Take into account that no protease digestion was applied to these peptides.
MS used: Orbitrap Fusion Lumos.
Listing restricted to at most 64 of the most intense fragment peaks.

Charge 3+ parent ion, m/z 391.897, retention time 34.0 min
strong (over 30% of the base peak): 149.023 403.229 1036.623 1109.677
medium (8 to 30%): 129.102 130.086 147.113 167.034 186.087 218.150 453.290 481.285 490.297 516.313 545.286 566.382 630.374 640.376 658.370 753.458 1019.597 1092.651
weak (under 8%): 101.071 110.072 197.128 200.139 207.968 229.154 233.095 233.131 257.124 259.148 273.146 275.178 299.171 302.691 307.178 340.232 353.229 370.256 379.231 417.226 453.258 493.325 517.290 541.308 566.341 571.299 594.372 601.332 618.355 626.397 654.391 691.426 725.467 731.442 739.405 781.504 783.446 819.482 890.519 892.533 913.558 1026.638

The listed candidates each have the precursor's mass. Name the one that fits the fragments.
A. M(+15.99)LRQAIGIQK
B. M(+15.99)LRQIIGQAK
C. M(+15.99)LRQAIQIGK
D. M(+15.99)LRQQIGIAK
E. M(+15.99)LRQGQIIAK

Answer: B
Counting the matched b and y ions gives 7 for A, 11 for B, 7 for C, 8 for D and 8 for E.

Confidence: very high
Marked peaks:
- y4, 403.229
- y1-H2O, 129.102
- a5, 630.374
- b4, 545.286
- y5, 516.313
- b5, 658.370
- y2, 218.150
- b4-CH4SO, 481.285
- y1, 147.113
- y1-NH3, 130.086
- y7++, 379.231
- y9, 1026.638
- b8-CH4SO, 892.533
- b4++, 273.146
- b3-CH4SO, 353.229
- a4, 517.290
- y8, 913.558
- immonium Q, 101.071
- y2-H2O, 200.139
- int(IGQ), 299.171
- b3, 417.226
- b5-CH4SO, 594.372
- a2, 233.131
- int(GQA), 257.124
- b2-CH4SO, 197.128